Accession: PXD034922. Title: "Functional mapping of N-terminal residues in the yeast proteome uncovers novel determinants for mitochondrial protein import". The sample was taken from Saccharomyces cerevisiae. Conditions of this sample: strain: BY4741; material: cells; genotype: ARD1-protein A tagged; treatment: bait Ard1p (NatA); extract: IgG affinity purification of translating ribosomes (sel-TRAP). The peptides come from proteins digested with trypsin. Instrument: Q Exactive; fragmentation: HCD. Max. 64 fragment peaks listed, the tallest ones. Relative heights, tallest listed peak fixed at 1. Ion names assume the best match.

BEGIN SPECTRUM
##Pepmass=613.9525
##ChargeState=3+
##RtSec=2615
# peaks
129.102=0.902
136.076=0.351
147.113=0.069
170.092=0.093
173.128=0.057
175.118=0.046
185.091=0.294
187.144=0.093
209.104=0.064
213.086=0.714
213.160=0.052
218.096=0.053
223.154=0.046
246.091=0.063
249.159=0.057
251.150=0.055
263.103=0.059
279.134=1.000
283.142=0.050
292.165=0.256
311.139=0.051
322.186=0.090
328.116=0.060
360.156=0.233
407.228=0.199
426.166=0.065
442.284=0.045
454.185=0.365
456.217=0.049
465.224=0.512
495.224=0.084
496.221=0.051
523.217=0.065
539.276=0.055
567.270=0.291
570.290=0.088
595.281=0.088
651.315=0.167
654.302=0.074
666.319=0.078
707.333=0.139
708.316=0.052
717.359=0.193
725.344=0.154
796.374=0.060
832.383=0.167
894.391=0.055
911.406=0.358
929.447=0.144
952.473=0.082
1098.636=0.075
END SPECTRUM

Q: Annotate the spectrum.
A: 136.076 Y immonium; 185.091 int(DP-CO); 209.104 int(AH); 213.086 int(DP); 218.096 a2; 223.154 int(HL-CO); 246.091 b2; 251.150 int(HL); 263.103 int(DF); 279.134 y2; 283.142 int(FY-CO); 292.165 int(YK); 311.139 int(FY); 322.186 int(AHL); 328.116 int(DPD); 360.156 int(PDF); 407.228 y3; 426.166 int(DFY); 454.185 b4; 456.217 y7-H2O++; 465.224 y7++; 496.221 b10-NH3++; 523.217 int(PDFY); 539.276 a5; 567.270 b5; 570.290 y4; 651.315 int(PDFYK); 654.302 b6; 707.333 b7-H2O; 708.316 b7-NH3; 717.359 y5; 725.344 b7; 796.374 b8; 832.383 y6; 911.406 b9; 929.447 y7

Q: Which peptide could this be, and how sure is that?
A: NMAHLSAADPDFYKPY
Est. probability: 0.99

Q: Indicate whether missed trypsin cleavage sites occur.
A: No.

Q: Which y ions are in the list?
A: y2, y3, y4, y5, y6 and y7.

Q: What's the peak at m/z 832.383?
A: mz=832.383; ion=y6; description=the last 6 residues (DFYKPY), charge 1+

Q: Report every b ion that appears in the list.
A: b2, b4, b5, b6, b7, b8 and b9.